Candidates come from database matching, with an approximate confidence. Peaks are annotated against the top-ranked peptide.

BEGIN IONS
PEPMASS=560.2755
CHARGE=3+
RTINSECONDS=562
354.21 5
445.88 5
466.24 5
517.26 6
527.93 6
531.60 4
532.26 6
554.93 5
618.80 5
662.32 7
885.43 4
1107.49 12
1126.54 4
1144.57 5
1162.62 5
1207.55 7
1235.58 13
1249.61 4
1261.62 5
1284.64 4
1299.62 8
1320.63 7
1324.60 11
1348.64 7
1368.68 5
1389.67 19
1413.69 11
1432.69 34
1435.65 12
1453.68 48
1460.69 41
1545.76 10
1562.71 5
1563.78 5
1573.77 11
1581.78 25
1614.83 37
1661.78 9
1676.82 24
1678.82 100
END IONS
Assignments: b3 = 354.21; y13+++ = 527.93; b10++ = 618.80; b11++ = 662.32; y11-CH4SO = 1261.62; y12-CH4SO = 1389.67; a12 = 1432.69; y12-H2O = 1435.65; y12 = 1453.68; b12 = 1460.69; y13-H2O = 1563.78; b13 = 1573.77; y13 = 1581.78; precursor = 1678.82
Hits:
1. PKQVEVRM[Oxidation]HDSHLS (prob. 0.99)
Mods: oxidation on M8; Share of listed intensity explained: 59%; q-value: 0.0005; Observed mass: 1677.805 Da; Order taken from the database: V4-D10

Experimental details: The sample derives from Rattus norvegicus. Fast-scan cyclic voltammetry at carbon microelectrodes was used to co-detect dopamine and met-enkephalin release in rat striatal slices under electrical stimulation of varying parameters. Peptides released from slices were captured on C18 microbeads and analysed by mass spectrometry to validate the enkephalin signals. Released neuropeptides captured on C18 microbeads placed on striatal slices, eluted and analysed by nanoLC-nanoESI-TIMS-MS/MS on a Bruker timsTOF Pro 2. The sample: material: striatal slice releasate; extract: C18 microbead capture. Enzyme: none (no digestion step). Data acquired on timsTOF Pro 2.